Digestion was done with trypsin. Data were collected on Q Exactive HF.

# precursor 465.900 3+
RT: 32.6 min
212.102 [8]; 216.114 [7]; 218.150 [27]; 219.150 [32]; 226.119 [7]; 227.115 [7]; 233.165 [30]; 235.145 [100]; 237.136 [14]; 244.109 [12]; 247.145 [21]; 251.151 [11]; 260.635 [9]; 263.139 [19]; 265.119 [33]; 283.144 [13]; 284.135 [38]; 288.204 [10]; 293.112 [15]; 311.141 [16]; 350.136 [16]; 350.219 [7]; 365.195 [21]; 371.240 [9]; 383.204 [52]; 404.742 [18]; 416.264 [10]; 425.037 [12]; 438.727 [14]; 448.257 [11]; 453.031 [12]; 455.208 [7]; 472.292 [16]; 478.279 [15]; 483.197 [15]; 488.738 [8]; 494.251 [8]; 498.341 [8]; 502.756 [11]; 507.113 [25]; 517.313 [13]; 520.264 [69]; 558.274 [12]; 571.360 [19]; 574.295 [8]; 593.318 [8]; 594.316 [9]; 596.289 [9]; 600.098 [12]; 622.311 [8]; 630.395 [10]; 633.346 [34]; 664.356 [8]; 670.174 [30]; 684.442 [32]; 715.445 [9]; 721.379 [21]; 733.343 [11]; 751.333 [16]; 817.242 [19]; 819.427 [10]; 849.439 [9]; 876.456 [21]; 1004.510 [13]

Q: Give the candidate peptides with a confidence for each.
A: VYEGAGWLHVGAH
How sure: very strong, 99%

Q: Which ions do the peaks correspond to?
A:
ion	m/z
y2	227.12
a2	235.15
y5^2	260.64
b2	263.14
y3	284.14
internal-YEG	350.14
internal-LHV	350.22
y4-H2O	365.20
y4	383.20
y8^2	438.73
internal-GWLH	494.25
y10^2	502.76
y5	520.26
y11-H2O^2	558.27
y6	633.35
y7	819.43
y8	876.46
y10	1004.51